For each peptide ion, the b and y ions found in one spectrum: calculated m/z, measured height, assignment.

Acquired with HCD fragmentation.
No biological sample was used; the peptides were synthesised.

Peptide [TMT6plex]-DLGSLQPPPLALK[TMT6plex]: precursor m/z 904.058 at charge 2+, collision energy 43
{345.197, 989} "b(1)",{376.276, 629} "y(1)",{434.297, 170} "y(6)^2",{458.281, 280} "b(2)",{482.823, 20} "y(7)^2",{489.360, 350} "y(2)",
{515.303, 410} "b(3)",{560.397, 340} "y(3)",{602.335, 999} "b(4)",{673.481, 80} "y(4)",{715.419, 380} "b(5)",{770.534, 320} "y(5)",
{843.477, 380} "b(6)",{867.586, 410} "y(6)",{940.530, 10} "b(7)",{964.639, 250} "y(7)"

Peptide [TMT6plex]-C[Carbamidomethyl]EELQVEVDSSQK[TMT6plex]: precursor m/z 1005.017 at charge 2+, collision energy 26
{376.276, 250} "y(1)",{519.243, 125} "b(2)",{648.286, 375} "b(3)",{678.398, 999} "y(4)",{761.370, 375} "b(4)",{793.425, 250} "y(5)",
{889.429, 500} "b(5)",{892.494, 375} "y(6)",{988.497, 624} "b(6)",{1021.536, 624} "y(7)",{1117.540, 375} "b(7)",{1120.605, 375} "y(8)",
{1216.608, 250} "b(8)",{1248.663, 375} "y(9)",{1331.635, 874} "b(9)",{1361.747, 250} "y(10)",{1490.790, 250} "y(11)"

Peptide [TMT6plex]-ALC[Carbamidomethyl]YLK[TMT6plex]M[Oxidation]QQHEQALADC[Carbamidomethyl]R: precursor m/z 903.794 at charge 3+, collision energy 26
{175.119, 90} "y(1)",{301.207, 140} "b(1)",{335.150, 999} "y(2)",{414.291, 90} "b(2)",{450.177, 40} "y(3)",{521.214, 50} "y(4)",
{550.251, 20} "y(9)^2",{574.322, 70} "b(3)",{604.367, 90} "b(6)^2",{634.298, 30} "y(5)",{677.885, 20} "b(7)^2",{705.335, 60} "y(6)",
{737.385, 70} "b(4)",{741.914, 20} "b(8)^2",{805.944, 20} "b(9)^2",{833.393, 90} "y(7)",{850.469, 80} "b(5)",{874.473, 20} "b(10)^2",
{938.994, 20} "b(11)^2",{962.436, 100} "y(8)",{1003.024, 20} "b(12)^2",{1038.542, 20} "b(13)^2",{1095.084, 10} "b(14)^2",{1099.495, 90} "y(9)",
{1130.603, 10} "b(15)^2",{1188.116, 50} "b(16)^2",{1207.727, 20} "b(6)",{1227.553, 40} "y(10)",{1355.612, 30} "y(11)"

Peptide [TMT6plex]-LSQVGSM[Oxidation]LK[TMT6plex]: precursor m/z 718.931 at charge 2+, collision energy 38
{343.254, 999} "b(1)",{376.276, 839} "y(1)",{430.286, 529} "b(2)",{440.262, 10} "y(6)^2",{489.360, 330} "y(2)",{558.345, 809} "b(3)",
{636.395, 30} "y(3)",{657.413, 450} "b(4)",{714.435, 160} "b(5)",{723.427, 30} "y(4)",{780.449, 100} "y(5)",{801.467, 190} "b(6)",
{879.517, 40} "y(6)",{948.502, 30} "b(7)",{1007.576, 20} "y(7)",{1061.586, 30} "b(8)",{1094.608, 50} "y(8)"

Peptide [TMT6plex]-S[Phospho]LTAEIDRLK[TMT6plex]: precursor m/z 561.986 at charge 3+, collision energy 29
{323.234, 999} "y(3)^2",{376.276, 370} "y(1)",{380.748, 50} "y(4)^2",{397.169, 180} "b(1)",{437.290, 839} "y(5)^2",{489.360, 220} "y(2)",
{501.811, 120} "y(6)^2",{537.329, 240} "y(7)^2",{587.853, 210} "y(8)^2",{598.300, 160} "b(8)^2",{644.395, 500} "y(9)^2",{654.842, 50} "b(9)^2",
{811.380, 220} "b(5)",{924.464, 40} "b(6)",{1039.491, 100} "b(7)"

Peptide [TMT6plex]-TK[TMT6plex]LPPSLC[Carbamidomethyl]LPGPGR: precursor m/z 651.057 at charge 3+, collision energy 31
{175.119, 70} "y(1)",{242.137, 20} "y(5)^2",{329.193, 10} "y(3)",{331.218, 20} "b(1)",{344.742, 190} "b(2)^2",{386.215, 30} "y(4)",
{401.284, 999} "b(3)^2",{449.810, 140} "b(4)^2",{483.267, 320} "y(5)",{498.336, 10} "b(5)^2",{527.279, 40} "y(10)^2",{541.852, 160} "b(6)^2",
{575.805, 410} "y(11)^2",{596.352, 70} "y(6)",{598.394, 150} "b(7)^2",{678.410, 370} "b(8)^2",{688.476, 70} "b(2)",{734.952, 280} "b(9)^2",
{756.382, 130} "y(7)",{801.560, 220} "b(3)",{810.977, 70} "y(13)^2",{811.989, 60} "b(11)^2",{860.515, 10} "b(12)^2",{869.466, 70} "y(8)",
{889.026, 50} "b(13)^2",{956.498, 90} "y(9)",{1053.551, 310} "y(10)",{1082.697, 10} "b(6)",{1150.604, 519} "y(11)",{1195.781, 10} "b(7)",
{1263.688, 40} "y(12)",{1468.896, 10} "b(9)"

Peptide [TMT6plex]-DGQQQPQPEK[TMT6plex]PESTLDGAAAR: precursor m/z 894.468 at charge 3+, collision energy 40
{175.119, 260} "y(1)",{246.156, 30} "y(2)",{317.193, 30} "y(3)",{345.197, 180} "b(1)",{388.230, 20} "y(4)",{402.219, 130} "b(2)",
{445.252, 999} "y(5)",{530.277, 390} "b(3)",{560.279, 40} "y(6)",{658.336, 400} "b(4)",{673.363, 20} "y(7)",{722.901, 50} "y(12)^2",
{774.410, 40} "y(8)",{786.394, 500} "b(5)",{797.933, 40} "b(10)^2",{835.949, 130} "y(14)^2",{861.442, 130} "y(9)",{883.447, 40} "b(6)",
{948.505, 60} "y(16)^2",{954.497, 10} "b(13)^2",{990.485, 30} "y(10)",{1011.506, 130} "b(7)",{1087.538, 360} "y(11)",{1119.076, 20} "b(16)^2",
{1147.587, 10} "b(17)^2",{1169.103, 10} "y(20)^2",{1237.601, 50} "b(9)",{1254.143, 20} "b(20)^2",{1444.796, 40} "y(12)",{1573.838, 10} "y(13)",
{1670.891, 80} "y(14)",{1896.002, 30} "y(16)"

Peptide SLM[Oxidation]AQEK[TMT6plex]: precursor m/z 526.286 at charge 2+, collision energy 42
{201.123, 440} "b(2)",{348.159, 180} "b(3)",{376.276, 999} "y(1)",{419.196, 20} "b(4)",{505.318, 909} "y(2)",{633.377, 480} "y(3)",
{704.414, 619} "y(4)"

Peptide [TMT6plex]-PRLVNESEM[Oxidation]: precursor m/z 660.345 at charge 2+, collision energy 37
{166.053, 819} "y(1)",{295.096, 50} "y(2)",{348.242, 50} "b(4)^2",{382.128, 20} "y(3)",{405.263, 270} "b(5)^2",{469.785, 919} "b(6)^2",
{483.324, 90} "b(2)",{513.301, 799} "b(7)^2",{577.822, 999} "b(8)^2",{695.477, 150} "b(4)",{809.519, 310} "b(5)",{938.562, 450} "b(6)",
{1025.594, 280} "b(7)",{1154.637, 220} "b(8)"

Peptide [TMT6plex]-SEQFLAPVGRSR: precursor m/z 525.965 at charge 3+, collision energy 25
{175.119, 80} "y(1)",{336.201, 869} "y(6)^2",{371.720, 290} "y(7)^2",{428.262, 40} "y(8)^2",{446.245, 90} "b(2)",{475.274, 100} "y(4)",
{565.825, 160} "y(10)^2",{574.303, 430} "b(3)",{657.872, 60} "b(10)^2",{671.395, 799} "y(6)",{701.388, 140} "b(11)^2",{721.372, 999} "b(4)",
{742.432, 230} "y(7)",{834.456, 360} "b(5)",{905.493, 519} "b(6)"

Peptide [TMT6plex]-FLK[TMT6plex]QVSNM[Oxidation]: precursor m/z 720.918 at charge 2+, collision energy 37
{166.053, 130} "y(1)",{280.096, 70} "y(2)",{367.128, 40} "y(3)",{377.239, 470} "b(1)",{488.323, 999} "b(4)^2",{490.323, 270} "b(2)",
{537.857, 689} "b(5)^2",{581.373, 549} "b(6)^2",{638.395, 739} "b(7)^2",{847.581, 100} "b(3)",{951.513, 40} "y(6)",{975.639, 180} "b(4)",
{1064.597, 40} "y(7)"

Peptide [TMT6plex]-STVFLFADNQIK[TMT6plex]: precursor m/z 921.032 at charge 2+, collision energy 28
{317.202, 250} "b(1)",{376.276, 889} "y(1)",{418.250, 340} "b(2)",{489.360, 240} "y(2)",{517.318, 779} "b(3)",{617.418, 130} "y(3)",
{664.387, 779} "b(4)",{731.461, 999} "y(4)",{777.471, 769} "b(5)",{846.488, 320} "y(5)",{917.525, 569} "y(6)",{924.539, 470} "b(6)",
{995.576, 200} "b(7)",{1064.594, 529} "y(7)",{1110.603, 519} "b(8)",{1177.678, 250} "y(8)",{1224.646, 40} "b(9)",{1324.746, 310} "y(9)",
{1423.815, 60} "y(10)",{1465.789, 110} "b(11)",{1524.862, 40} "y(11)"

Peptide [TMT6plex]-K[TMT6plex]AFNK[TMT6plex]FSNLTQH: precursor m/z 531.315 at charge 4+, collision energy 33
{156.077, 999} "y(1)",{284.135, 20} "y(2)",{294.218, 40} "b(1)^2",{329.736, 40} "b(2)^2",{385.183, 30} "y(3)",{403.270, 30} "b(3)^2",
{426.283, 100} "b(5)^3",{460.292, 30} "b(4)^2",{475.306, 90} "b(6)^3",{504.316, 110} "b(7)^3",{542.331, 759} "b(8)^3",{580.025, 440} "b(9)^3",
{587.428, 10} "b(1)",{613.708, 440} "b(10)^3",{638.921, 20} "b(5)^2",{656.394, 340} "b(11)^3",{712.455, 20} "b(6)^2",{755.971, 10} "b(7)^2",
{812.993, 100} "b(8)^2",{869.535, 40} "b(9)^2",{920.058, 60} "b(10)^2"